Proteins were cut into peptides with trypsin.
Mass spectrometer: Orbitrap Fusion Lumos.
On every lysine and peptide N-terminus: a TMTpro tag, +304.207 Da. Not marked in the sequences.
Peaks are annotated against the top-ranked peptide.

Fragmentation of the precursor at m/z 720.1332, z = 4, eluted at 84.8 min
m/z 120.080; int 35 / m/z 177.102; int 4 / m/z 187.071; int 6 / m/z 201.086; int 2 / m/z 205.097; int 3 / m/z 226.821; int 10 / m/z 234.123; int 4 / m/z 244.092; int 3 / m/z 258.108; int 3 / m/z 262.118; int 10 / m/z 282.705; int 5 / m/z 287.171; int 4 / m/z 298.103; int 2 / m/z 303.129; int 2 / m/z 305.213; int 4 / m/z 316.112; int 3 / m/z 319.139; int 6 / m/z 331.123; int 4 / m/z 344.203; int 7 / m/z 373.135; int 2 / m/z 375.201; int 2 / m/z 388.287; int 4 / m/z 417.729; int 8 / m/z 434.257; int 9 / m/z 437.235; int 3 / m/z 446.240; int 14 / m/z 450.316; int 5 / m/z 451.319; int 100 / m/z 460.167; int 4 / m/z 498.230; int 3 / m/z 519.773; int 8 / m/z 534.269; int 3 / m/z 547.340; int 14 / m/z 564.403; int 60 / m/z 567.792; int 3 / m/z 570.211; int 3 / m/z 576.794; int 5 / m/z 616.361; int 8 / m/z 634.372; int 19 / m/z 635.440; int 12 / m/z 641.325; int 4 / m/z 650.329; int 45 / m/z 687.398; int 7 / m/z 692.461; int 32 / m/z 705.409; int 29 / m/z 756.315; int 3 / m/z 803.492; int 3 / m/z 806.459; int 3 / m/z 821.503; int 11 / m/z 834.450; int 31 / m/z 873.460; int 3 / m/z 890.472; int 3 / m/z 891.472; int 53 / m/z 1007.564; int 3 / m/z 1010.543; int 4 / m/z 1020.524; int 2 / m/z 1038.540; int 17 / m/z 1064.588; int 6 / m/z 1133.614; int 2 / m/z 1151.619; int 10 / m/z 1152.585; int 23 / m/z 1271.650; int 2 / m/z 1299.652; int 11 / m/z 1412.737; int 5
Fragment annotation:
y1 451.319
y2 564.403
b6 891.472
imm. F 120.080
y4 692.461
b5 834.450
b4 705.409
b8 1152.585
b3 634.372
b7 1038.540
b2 547.340
y3 635.440
y5 821.503
b9 1299.652
internal FN 262.118
y9 1151.619
b1 434.257
b3-H2O 616.361
b4-H2O 687.398
y8 1064.588
internal GFN 319.139
internal EG 187.071
y2 2+ 282.705
b10 1412.737
internal FN-CO 234.123
intact tag 305.213
a7 1010.543
internal SGGE 331.123
internal GF-CO 177.102
internal GF 205.097
y7 1007.564
y5-H2O 803.492
internal AEG 258.108
internal GGE 244.092
b6-H2O 873.460
internal GEE 316.112
a5 806.459
y9-H2O 1133.614
a9 1271.650
internal NFI 375.201
b7-H2O 1020.524
internal AE 201.086
internal GGEE 373.135
internal GEE-H2O 298.103
Potential peptides:
1) ELSAEGFNFIGTGVSGGEEGALK (99%)
Theoretical neutral mass: 2876.5053 Da
Precursor mass error: -0.6 ppm